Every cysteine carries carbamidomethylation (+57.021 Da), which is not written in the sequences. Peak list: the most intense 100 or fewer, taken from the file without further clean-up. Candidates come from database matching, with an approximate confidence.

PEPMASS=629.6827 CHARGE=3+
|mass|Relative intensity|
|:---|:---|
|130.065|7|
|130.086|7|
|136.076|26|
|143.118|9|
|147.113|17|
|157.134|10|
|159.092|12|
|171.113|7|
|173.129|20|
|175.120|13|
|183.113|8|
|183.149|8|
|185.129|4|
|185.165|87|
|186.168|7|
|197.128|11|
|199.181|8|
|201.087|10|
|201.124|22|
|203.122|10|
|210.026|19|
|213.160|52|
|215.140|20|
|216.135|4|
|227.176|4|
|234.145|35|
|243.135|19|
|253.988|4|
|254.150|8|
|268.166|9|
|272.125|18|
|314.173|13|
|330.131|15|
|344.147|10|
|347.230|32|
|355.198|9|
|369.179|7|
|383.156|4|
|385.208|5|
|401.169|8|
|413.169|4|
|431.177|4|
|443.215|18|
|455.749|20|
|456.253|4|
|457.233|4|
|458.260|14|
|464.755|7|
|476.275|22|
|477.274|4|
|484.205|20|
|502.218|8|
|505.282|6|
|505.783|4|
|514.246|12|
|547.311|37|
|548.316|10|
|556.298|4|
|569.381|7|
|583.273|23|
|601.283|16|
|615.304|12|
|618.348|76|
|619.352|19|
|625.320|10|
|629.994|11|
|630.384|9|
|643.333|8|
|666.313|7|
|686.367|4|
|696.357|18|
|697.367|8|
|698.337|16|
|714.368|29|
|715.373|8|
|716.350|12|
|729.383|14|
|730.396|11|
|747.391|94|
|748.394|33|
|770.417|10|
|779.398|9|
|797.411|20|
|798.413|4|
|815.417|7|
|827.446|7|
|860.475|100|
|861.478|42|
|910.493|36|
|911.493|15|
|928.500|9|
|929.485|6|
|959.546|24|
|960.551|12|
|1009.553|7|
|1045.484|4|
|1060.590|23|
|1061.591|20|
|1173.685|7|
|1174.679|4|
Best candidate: IVDDLSALTVLEAAELSK, 99%
Formula: C83H143N19O30 | Bond coverage: 15 of 17 | Neutral mass: 1886.026 Da | Order not fixed by the main ion series: I1-V2
Annotation: y1 = 147.113 | y2 = 234.145 | y3 = 347.230 | y4 = 476.275 | y5 = 547.311 | y6 = 618.348 | y7 = 747.391 | y8 = 860.475 | y9 = 959.546 | y10 = 1060.590 | y11 = 1173.685 | b2 = 213.160 | b4 = 443.215 | b5 = 556.298 | b6 = 643.333 | b7 = 714.368 | b8 = 827.446 | b9 = 928.500 | y1-NH3 = 130.086 | y2-H2O = 216.135 | y4-H2O = 458.260 | y7-H2O = 729.383 | b6-H2O = 625.320 | b7-H2O = 696.357 | b9-H2O = 910.493 | b10-H2O = 1009.553 | a2 = 185.165 | int AL-CO = 157.134 | int LS-CO = 173.129 | int LS-H2O = 183.113 | int AL = 185.129 | int LT-H2O = 197.128 | int EA = 201.087 | int LS = 201.124 | int LT = 215.140 | int LE = 243.135 | int EAA = 272.125 | int LEA = 314.173 | int VDD = 330.131 | int DDL = 344.147 | int LEAA = 385.208 | int EAAE = 401.169 | int DDLS = 431.177 | a2 isotope = 186.168 | y4 isotope = 477.274 | y5 isotope = 548.316 | y6 isotope = 619.352 | b7 isotope = 715.373 | y7 isotope = 748.394 | y8 isotope = 861.478 | b9-H2O isotope = 911.493 | y9 isotope = 960.551 | y10 isotope = 1061.591 | y11 isotope = 1174.679

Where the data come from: Proteolysis was carried out with trypsin. Measured on Q Exactive.